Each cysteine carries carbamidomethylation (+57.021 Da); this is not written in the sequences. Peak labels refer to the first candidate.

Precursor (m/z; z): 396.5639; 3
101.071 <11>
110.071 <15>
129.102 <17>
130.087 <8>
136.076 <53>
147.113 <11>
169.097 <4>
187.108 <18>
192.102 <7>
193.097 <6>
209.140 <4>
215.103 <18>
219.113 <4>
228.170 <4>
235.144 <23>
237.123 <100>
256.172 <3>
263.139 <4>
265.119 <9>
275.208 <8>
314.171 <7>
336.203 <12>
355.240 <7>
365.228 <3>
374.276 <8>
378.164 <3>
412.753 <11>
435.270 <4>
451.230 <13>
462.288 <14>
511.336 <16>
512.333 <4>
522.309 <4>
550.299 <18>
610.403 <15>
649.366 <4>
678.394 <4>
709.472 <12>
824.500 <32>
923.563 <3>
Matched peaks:
a2+: 237.123
imm Y: 136.076
y7+: 824.500
YV-CO internal: 235.144
VD internal: 215.103
VD-CO internal: 187.108
y1-H2O+: 129.102
y4+: 511.336
y5+: 610.403
imm H: 110.071
y8++: 462.288
DVVH internal: 451.230
VVH internal: 336.203
y6+: 709.472
y1+: 147.113
y7++: 412.753
b2+: 265.119
y2+: 275.208
y1-NH3+: 130.087
y3+: 374.276
y6++: 355.240
VDV internal: 314.171
VVHV internal: 435.270
YV internal: 263.139
VK internal: 228.170
y8+: 923.563
y4++: 256.172
HVK internal: 365.228
YVD internal: 378.164
Shortlist:
- TYVDVVHVKK	firm
Elemental formula: C55H90N14O15; Monoisotopic mass: 1186.6710 Da; Precursor error: -1.0 ppm; Matched intensity: 87%; Cleavages seen: 8 of 9; Protein match: DNA replication licensing factor MCM4 (MCM4, P30665); Residues: 459-468; Order not fixed by the main ion series: T1-Y2

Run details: The sample originates from Saccharomyces cerevisiae. Proteolysis was carried out with trypsin. The data come from Orbitrap Exploris 480.